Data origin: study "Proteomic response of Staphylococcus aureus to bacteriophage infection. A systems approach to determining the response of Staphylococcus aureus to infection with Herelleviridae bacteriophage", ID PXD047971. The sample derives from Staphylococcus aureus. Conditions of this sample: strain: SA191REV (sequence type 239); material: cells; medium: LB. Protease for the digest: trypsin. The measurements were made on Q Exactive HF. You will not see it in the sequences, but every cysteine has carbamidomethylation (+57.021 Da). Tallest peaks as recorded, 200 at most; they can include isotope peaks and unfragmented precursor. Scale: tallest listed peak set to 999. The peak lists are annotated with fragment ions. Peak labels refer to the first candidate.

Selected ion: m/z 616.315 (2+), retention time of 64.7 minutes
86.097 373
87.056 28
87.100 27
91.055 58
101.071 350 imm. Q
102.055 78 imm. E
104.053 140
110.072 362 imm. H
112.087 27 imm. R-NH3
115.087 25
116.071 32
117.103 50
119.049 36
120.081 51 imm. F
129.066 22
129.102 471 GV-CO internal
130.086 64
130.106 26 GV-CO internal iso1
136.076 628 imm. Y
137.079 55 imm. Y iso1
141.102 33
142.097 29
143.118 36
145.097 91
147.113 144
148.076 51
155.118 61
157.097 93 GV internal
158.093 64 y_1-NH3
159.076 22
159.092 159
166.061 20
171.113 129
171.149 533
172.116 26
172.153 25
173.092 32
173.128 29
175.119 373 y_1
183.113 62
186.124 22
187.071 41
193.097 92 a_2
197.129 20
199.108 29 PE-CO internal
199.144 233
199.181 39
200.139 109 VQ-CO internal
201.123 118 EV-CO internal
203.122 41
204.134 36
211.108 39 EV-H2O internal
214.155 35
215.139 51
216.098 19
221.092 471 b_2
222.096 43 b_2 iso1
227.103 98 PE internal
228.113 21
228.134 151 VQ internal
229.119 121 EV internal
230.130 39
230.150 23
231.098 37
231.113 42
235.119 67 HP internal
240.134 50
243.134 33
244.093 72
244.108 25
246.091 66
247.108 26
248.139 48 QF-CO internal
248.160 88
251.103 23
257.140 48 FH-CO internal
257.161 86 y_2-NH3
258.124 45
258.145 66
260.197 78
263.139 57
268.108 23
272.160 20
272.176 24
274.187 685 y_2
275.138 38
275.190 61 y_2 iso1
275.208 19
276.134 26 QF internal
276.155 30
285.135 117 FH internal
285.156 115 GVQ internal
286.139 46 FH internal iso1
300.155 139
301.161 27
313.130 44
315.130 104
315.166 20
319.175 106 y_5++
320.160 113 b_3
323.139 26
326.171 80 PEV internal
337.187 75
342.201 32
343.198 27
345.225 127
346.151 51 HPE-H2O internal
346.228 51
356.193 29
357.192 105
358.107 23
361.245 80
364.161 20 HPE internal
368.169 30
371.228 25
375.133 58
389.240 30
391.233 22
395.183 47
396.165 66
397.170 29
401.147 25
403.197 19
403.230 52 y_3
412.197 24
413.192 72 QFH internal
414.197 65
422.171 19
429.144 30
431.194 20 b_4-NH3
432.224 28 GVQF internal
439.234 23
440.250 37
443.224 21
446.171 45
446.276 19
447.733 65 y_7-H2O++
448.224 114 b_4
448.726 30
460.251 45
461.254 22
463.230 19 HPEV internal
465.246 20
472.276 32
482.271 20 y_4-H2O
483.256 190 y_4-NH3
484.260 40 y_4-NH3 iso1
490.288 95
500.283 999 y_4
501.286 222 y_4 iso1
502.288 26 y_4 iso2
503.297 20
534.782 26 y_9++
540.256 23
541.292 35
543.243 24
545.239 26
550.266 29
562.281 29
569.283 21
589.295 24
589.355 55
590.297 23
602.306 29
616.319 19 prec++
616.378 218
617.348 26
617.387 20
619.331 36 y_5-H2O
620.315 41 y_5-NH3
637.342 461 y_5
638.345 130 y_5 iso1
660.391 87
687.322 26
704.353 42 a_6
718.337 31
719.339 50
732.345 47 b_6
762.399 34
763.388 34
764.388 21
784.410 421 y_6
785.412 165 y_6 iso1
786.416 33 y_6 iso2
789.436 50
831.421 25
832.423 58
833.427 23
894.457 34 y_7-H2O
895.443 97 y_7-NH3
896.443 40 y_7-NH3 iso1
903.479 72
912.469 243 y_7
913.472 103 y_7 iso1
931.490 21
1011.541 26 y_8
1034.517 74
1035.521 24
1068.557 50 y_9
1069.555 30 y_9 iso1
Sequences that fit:
- YGVQFHPEVR: 99%
Modifications: none
Monoisotopic mass: 1230.6146 Da
Share of listed intensity explained: 58%
Cleavages seen: 9 of 9
Organism: Staphylococcus aureus
Observed mass: 1230.615 Da
Cleavage: one end was not made by the enzyme